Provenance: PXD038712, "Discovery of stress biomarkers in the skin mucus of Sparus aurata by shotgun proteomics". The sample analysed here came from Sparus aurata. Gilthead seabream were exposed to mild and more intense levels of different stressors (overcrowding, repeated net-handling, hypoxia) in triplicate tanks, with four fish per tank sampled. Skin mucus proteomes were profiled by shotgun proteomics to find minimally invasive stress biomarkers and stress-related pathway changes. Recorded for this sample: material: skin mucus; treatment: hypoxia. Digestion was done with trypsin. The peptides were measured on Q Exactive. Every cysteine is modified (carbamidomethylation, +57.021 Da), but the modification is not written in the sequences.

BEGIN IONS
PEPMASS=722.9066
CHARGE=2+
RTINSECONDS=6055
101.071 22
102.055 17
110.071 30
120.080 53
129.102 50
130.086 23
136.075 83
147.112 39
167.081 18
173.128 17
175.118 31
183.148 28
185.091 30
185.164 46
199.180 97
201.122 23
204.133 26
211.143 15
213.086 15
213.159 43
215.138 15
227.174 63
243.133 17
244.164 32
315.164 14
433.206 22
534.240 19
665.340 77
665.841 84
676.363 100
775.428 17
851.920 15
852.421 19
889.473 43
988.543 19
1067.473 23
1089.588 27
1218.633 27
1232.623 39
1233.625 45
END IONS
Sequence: ILETVNVPSFTPK
P(correct): 0.99
Lower-ranked matches: none found
Modified residues: none; Calculated monoisotopic mass: 1443.7973 Da; Error: +0.9 ppm; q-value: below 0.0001; Protein: E1 ubiquitin-activating enzyme (uba7, A0A671XK77); Protein positions: 746-758; Measured neutral mass: 1443.799 Da
Annotated peaks: y1 (147.112); y2 (244.164); y6 (676.363); y7 (775.428); y8 (889.473); y9 (988.543); y10 (1089.588); y11 (1218.633); b2 (227.174); y1-H2O (129.102); y1-NH3 (130.086); a2 (199.180); internal-TVN (315.164); internal-PSFT (433.206); imm E (102.055); imm F (120.080)